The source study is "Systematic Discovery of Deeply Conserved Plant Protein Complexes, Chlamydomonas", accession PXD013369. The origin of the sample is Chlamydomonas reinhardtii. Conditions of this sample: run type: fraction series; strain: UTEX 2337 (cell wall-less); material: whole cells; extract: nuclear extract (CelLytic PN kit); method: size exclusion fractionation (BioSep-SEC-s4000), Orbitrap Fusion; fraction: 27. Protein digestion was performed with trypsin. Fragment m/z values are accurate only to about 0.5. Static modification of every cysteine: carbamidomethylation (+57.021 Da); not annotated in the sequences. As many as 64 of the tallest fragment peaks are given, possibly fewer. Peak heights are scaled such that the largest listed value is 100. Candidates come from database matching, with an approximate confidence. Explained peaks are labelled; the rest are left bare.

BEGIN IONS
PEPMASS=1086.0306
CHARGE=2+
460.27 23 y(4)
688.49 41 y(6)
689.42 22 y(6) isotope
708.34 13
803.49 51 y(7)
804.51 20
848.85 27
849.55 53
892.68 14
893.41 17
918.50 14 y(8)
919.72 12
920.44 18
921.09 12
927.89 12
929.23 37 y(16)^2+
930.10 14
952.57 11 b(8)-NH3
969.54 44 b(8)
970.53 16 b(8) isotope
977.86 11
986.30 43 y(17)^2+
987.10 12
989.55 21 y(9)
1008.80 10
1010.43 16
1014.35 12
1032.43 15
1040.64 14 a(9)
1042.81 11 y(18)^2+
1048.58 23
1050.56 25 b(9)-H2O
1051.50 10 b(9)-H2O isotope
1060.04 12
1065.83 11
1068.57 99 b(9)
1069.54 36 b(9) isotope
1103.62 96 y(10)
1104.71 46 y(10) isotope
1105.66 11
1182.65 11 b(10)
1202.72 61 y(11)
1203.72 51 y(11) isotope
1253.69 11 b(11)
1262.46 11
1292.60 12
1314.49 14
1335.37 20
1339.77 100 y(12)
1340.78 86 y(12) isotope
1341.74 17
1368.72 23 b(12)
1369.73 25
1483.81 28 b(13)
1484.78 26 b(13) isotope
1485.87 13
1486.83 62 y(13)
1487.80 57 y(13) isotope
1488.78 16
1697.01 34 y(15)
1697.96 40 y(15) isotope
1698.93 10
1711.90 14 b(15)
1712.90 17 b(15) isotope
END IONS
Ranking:
1. SLNCPIFHVNADDVESVVR 99%
PTMs: only the fixed ones
Formula: C93H147N27O31S
Mass error: -0.5 ppm
Matched intensity: 73%
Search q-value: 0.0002
Observed mass: 2170.047 Da
Order not shown by the fragments: P5-I6, V14-E15, S16-R19